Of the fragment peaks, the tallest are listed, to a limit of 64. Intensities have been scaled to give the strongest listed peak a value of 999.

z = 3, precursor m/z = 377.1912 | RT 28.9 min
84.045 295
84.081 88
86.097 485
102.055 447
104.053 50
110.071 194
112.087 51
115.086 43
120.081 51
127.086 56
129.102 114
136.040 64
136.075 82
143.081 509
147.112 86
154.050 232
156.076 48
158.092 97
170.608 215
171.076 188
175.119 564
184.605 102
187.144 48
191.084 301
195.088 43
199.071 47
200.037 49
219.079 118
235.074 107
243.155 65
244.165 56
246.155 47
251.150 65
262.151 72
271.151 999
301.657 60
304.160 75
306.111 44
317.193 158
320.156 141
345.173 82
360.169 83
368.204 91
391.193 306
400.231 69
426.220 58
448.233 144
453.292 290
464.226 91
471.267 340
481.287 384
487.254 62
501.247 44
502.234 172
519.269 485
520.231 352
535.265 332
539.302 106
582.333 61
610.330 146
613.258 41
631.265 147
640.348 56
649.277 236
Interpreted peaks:
* 84.05 = imm(E-18)
* 86.10 = imm(L/I)
* 102.06 = imm(E)
* 112.09 = imm(R-17)
* 158.09 = y1-17
* 175.12 = y1
* 184.61 = b4^2
* 243.16 = a3
* 271.15 = b3
* 304.16 = y2
* 368.20 = b4
* 391.19 = y3
* 453.29 = a5
* 481.29 = b5
* 520.23 = y4
* 582.33 = a6
* 610.33 = b6
* 631.27 = y5-18
* 649.28 = y5
Peptide candidates:
#1 RGGPLEESER [very high, 99%]
PTMs: none | Chemical formula: C45H76N16O18 | Precursor error: -0.5 ppm | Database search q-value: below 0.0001 | Taxon: Mus musculus | Order not fixed by the main ion series: R1-G3

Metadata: The sample comes from Mus musculus. Sample details: strain: Pkd1 flox/flox; Pax8rtTA; TetOCre; material: primary kidney cell culture; extract: anti-Anks3 immunoprecipitate, 75 kDa gel band. The digest was prepared with trypsin. Mass spectrometer: Q Exactive Plus.